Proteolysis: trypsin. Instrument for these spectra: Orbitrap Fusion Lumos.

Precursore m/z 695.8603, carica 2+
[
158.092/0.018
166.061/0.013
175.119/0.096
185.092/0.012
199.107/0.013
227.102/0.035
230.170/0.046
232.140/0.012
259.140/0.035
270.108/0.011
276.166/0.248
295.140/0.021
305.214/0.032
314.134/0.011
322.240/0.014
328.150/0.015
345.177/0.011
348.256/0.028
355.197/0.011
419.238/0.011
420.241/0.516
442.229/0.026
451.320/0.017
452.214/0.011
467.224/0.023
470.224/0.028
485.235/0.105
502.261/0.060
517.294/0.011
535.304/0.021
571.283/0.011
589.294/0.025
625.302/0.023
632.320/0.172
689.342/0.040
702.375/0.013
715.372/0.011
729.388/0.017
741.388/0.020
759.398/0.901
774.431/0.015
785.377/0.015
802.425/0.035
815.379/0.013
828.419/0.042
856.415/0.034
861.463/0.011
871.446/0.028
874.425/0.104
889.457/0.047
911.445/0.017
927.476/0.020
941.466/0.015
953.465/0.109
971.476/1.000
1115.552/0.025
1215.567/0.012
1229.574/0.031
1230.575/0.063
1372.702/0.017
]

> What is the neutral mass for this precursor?
Neutral mass = 2 × (m/z − 1.00728) = 1389.706 Da.

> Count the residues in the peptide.
A total of 10 residues.

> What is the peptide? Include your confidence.
[+304.2071]-DPN[+0.9840]GLSPETR
Confidence in the match: almost certain, 99%

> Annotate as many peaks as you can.
971.476 -> y9 | 759.398 -> y7 | 420.241 -> b1 | 276.166 -> y2 | 632.320 -> b3 | 953.465 -> y9-H2O | 485.235 -> y4-NH3 | 874.425 -> y8 | 175.119 -> y1 | 502.261 -> y4 | 889.457 -> b6 | 689.342 -> b4 | 259.140 -> y2-NH3 | 802.425 -> b5 | 227.102 -> int. PE | 856.415 -> y8-H2O | 305.214 -> whole tag | 871.446 -> b6-H2O | 470.224 -> int. PN[+0.9840]GLS | 589.294 -> y5 | 1115.552 -> b8 | 741.388 -> y7-H2O | 158.092 -> y1-NH3 | 774.431 -> a5 | 328.150 -> int. PET | 702.375 -> y6 | 199.107 -> int. PE-CO | 185.092 -> int. SP | 517.294 -> b2 | 861.463 -> a6 | 355.197 -> int. GLSP | 314.134 -> int. SPE | 270.108 -> int. PN[+0.9840]G | 571.283 -> y5-H2O

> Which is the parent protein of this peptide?
Retinol-binding protein 4 (Rbp4, Q00724), residues 158 to 167.

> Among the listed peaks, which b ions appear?
b1, b2, b3, b4, b5, b6 and b8.

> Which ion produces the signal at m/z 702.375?
m/z 702.375 is identified as y6, representing the last 6 residues (LSPETR), charge 1+.

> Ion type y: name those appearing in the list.
y1, y2, y4, y5, y6, y7, y8 and y9.